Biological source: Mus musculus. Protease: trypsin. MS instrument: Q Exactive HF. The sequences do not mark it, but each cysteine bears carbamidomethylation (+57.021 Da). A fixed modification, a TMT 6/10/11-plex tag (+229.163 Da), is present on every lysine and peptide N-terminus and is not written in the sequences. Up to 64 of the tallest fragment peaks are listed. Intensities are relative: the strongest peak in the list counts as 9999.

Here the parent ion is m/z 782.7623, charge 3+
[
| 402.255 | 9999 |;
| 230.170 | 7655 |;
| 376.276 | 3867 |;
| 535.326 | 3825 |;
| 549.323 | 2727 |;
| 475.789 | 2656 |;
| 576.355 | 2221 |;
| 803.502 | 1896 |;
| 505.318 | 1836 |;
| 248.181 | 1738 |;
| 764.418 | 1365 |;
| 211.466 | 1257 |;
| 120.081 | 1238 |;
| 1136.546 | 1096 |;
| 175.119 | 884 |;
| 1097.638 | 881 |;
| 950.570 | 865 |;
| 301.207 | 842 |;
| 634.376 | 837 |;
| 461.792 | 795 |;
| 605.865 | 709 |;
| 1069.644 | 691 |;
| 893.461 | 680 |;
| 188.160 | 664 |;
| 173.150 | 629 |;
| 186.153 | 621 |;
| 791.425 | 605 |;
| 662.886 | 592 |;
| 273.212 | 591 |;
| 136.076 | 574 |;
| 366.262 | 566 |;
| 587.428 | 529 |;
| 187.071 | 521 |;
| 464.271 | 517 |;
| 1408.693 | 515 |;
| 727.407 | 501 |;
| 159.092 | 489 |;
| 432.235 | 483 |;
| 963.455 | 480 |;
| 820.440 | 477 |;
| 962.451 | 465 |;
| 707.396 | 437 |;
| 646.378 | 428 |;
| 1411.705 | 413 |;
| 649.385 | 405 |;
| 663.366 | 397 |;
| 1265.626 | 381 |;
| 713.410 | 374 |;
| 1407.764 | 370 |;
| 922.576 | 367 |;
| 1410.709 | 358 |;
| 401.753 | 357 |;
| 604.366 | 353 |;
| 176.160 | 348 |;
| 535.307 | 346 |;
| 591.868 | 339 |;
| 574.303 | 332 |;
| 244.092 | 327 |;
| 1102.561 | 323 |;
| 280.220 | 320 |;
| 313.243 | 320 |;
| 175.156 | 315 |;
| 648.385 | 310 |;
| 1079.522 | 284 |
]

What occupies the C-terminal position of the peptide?
Lysine (K)

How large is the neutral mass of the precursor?
Take the m/z, subtract 1.00728, multiply what remains by 3, and you get 2345.265 Da.

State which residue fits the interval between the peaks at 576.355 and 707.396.
The match is methionine (M): gap 131.041, residue mass 131.040.

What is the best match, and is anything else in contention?
KTDFFIGGEEGMAEK
Match probability: 0.99

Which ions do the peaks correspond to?
y1+ 376.276
y2+ 505.318
y3+ 576.355
y4+ 707.396
y5+ 764.418
y6+ 893.461
y8+ 1079.522
y9+ 1136.546
b1+ 587.428
b3+ 803.502
b3++ 402.255
b4+ 950.570
b4++ 475.789
b5+ 1097.638
b5++ 549.323
b6++ 605.865
b7++ 634.376
b8++ 662.886
b9++ 727.407
b11++ 820.440
a4+ 922.576
a5+ 1069.644
int. GE 187.071
int. GGE 244.092
imm F 120.081
intact tag 230.170

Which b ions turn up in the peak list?
b1, b3, b4, b5, b6, b7, b8, b9 and b11.

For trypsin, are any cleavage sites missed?
1 (after K1).

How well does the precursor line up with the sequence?
Calculated m/z 782.7588 implies an error of +4.5 ppm.